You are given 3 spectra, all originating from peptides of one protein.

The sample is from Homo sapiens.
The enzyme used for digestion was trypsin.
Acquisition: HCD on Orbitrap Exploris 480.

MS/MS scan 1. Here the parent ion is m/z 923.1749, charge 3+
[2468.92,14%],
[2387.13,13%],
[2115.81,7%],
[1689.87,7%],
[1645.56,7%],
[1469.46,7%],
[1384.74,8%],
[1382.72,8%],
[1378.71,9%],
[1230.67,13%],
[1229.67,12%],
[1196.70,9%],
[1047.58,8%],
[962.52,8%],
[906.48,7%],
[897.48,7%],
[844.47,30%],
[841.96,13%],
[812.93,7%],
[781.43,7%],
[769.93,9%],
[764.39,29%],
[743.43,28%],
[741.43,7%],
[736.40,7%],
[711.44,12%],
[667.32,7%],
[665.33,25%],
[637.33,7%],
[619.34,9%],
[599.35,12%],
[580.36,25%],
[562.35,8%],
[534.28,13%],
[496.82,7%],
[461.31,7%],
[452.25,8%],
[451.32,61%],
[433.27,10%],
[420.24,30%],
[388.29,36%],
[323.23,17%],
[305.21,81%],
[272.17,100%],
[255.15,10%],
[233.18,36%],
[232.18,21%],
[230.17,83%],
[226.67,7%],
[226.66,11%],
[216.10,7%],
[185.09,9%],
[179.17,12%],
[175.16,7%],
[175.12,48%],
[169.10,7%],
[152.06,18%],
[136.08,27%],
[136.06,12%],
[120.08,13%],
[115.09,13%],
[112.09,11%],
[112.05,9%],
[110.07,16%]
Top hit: [+304.2071]-DNMVK[+304.2071]LNDGSQITYEK[+304.2071]
Reliability: 99%
Could also be: none in contention
What each peak is: Imm-Y at 136.08, tag ion at 305.21, b1 at 420.24, y1 at 451.32, b2 at 534.28, y2-H2O at 562.35, y2 at 580.36, a3 at 637.33, b3 at 665.33, a4 at 736.40, y3 at 743.43, b4 at 764.39, b8²⁺ at 769.93, b10²⁺ at 841.96, y4 at 844.47, b12²⁺ at 962.52, b5 at 1196.70, y8 at 1229.67, y8 M+1 at 1230.67

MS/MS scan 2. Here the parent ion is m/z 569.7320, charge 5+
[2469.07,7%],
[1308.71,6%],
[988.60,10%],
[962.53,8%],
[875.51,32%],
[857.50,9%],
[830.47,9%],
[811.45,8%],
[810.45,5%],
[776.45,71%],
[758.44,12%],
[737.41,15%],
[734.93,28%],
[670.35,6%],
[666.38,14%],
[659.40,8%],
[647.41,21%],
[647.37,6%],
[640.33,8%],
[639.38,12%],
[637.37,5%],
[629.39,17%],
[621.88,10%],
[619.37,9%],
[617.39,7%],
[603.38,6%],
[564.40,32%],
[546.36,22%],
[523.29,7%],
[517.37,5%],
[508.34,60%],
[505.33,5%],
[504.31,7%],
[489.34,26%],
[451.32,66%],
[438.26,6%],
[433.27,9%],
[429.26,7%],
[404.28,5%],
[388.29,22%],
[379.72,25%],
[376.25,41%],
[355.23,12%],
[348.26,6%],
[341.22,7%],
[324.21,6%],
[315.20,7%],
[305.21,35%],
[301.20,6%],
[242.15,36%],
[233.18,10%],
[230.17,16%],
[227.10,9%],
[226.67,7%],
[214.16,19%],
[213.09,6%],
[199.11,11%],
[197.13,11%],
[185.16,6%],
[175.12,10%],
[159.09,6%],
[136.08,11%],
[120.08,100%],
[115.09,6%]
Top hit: [+304.2071]-ALGTEVIQLFPEK[+304.2071]GNMGK[+304.2071]
Reliability: 99%
Could also be: none in contention
What each peak is: Imm-F at 120.08, internal-PE-CO at 199.11, internal-IQ-CO at 214.16, internal-PE at 227.10, internal-IQ at 242.15, tag ion at 305.21, internal-VIQ at 341.22, a1 at 348.26, internal-IQL at 355.23, b1 at 376.25, y1 at 451.32, b2 at 489.34, y2 at 508.34, b3 at 546.36, internal-EK[+304.2071]G at 619.37, y6²⁺ at 621.88, b4-H2O at 629.39, y3 at 639.38, b4 at 647.41, internal-PEK[+304.2071] at 659.40, y8²⁺ at 734.93, b5-H2O at 758.44, b5 at 776.45, y5 at 810.45, internal-PEK[+304.2071]GN at 830.47, b6-H2O at 857.50, b6 at 875.51, b7 at 988.60

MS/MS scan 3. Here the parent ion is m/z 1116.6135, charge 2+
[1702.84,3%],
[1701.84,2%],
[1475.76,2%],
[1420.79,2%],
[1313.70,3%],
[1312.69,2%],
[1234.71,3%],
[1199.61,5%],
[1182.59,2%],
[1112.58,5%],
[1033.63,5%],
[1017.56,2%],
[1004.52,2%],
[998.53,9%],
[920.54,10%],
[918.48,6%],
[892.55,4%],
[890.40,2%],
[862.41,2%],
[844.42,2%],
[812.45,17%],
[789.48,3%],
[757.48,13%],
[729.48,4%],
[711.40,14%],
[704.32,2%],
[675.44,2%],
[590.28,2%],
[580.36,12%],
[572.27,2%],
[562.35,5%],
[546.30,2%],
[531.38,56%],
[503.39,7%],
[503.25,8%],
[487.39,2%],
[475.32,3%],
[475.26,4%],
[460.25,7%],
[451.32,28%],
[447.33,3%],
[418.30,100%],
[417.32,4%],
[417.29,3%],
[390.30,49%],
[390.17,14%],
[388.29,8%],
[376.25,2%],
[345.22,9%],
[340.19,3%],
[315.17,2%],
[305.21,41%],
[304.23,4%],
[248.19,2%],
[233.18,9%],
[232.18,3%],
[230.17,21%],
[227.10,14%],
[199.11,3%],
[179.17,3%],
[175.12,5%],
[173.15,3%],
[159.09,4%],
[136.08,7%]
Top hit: [+304.2071]-ILPEYLSNWTMEK[+304.2071]
Reliability: 99%
Could also be: none in contention
What each peak is: Imm-Y at 136.08, Imm-W at 159.09, internal-PE-CO at 199.11, internal-PE at 227.10, tag ion at 305.21, internal-LSN at 315.17, internal-LPE at 340.19, internal-PEY at 390.17, a1 at 390.30, b1 at 418.30, y1 at 451.32, internal-LPEY at 503.25, a2 at 503.39, b2 at 531.38, y2-H2O at 562.35, y2 at 580.36, internal-PEYLS at 590.28, internal-PEYLSN at 704.32, y3 at 711.40, a4 at 729.48, b4 at 757.48, y4 at 812.45, a5 at 892.55, b5 at 920.54, y5 at 998.53, b6 at 1033.63, y6 at 1112.58, y7-NH3 at 1182.59, y7 at 1199.61, b8 at 1234.71, y8 at 1312.69, y8 M+1 at 1313.70, b9 at 1420.79, y9 at 1475.76, y11 at 1701.84, y11 M+1 at 1702.84

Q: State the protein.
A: Apoptosis-inducing factor 1, mitochondrial (AIFM1, O95831).

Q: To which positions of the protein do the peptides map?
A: DNMVKLNDGSQITYEK (240-255), ALGTEVIQLFPEKGNMGK (325-342), ILPEYLSNWTMEK (343-355).

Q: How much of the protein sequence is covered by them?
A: Coverage = 47/613 residues = 8%.